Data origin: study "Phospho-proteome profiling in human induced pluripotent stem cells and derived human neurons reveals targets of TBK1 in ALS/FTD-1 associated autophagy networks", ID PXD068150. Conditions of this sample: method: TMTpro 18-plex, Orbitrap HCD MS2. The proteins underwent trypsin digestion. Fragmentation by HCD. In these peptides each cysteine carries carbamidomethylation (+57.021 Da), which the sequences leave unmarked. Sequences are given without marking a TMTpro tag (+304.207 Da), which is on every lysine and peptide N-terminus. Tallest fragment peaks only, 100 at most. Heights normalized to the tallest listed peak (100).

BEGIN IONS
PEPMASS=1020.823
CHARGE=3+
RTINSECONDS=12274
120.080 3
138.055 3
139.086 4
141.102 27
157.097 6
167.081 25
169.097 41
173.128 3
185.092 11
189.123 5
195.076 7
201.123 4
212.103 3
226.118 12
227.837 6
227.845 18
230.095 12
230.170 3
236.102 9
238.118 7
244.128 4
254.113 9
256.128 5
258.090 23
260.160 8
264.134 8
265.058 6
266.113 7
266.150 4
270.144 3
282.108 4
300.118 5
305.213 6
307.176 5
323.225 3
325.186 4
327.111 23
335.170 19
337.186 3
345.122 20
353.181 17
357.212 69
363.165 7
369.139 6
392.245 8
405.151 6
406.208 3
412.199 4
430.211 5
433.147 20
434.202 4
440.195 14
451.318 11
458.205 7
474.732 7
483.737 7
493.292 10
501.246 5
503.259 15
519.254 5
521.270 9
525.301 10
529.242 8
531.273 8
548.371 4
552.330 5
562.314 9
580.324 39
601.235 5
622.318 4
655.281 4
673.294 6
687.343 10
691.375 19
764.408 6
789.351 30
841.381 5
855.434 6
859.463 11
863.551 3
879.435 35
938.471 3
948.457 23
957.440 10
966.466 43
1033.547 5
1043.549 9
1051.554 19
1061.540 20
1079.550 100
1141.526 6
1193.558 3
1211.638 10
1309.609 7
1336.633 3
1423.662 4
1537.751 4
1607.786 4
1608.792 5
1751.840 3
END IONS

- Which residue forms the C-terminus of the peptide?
  The residue is leucine or isoleucine (L/I).

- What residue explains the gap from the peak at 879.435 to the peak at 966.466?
  The separation is 87.031, consistent with serine (S) at residue mass 87.032.

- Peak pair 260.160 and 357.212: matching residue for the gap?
  A residue mass of 97.053, that of proline (P), matches the observed gap of 97.052.

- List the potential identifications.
  STSPSDSLPCSLAGSPAPSPAPS[Phospho]PAPAGL
How sure: 99%

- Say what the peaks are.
  internal PA-CO at 141.102 | internal SP-CO at 157.097 | internal SP-H2O at 167.081 | internal PA at 169.097 | internal SL-CO at 173.128 | internal SP at 185.092 | y2 at 189.123 | internal SL at 201.123 | internal PAG at 226.118 | internal PC-CO at 230.095 | internal SPA-H2O at 238.118 | internal SPA at 256.128 | internal PC at 258.090 | y3 at 260.160 | internal PS[Phospho] at 265.058 | internal PAP at 266.150 | internal PSD-H2O at 282.108 | internal PSD at 300.118 | intact tag at 305.213 | internal PCS-H2O at 327.111 | internal PAPA at 337.186 | internal PCS at 345.122 | internal SPAP at 353.181 | y4 at 357.212 | b1 at 392.245 | internal PAPS[Phospho] at 433.147 | internal SLPC at 458.205 | b2 at 493.292 | internal PAPSPA at 521.270 | y6 at 525.301 | internal PCSLA at 529.242 | a3 at 552.330 | b3-H2O at 562.314 | b3 at 580.324 | internal PAPS[Phospho]PA at 601.235 | y8-H3PO4 at 691.375 | b5 at 764.408 | y8 at 789.351 | y10-H3PO4 at 859.463 | b6 at 879.435 | a7 at 938.471 | b7-H2O at 948.457 | y10 at 957.440 | b7 at 966.466 | y12-H3PO4 at 1043.549 | a8 at 1051.554 | b8-H2O at 1061.540 | b8 at 1079.550 | y12 at 1141.526 | y14-H3PO4 at 1211.638 | y14 at 1309.609 | b10 at 1336.633 | b11 at 1423.662 | b13 at 1607.786 | b13 13C at 1608.792 | b15 at 1751.840

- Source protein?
  Krueppel-like factor 16 (KLF16, Q9BXK1), residues 224 to 252.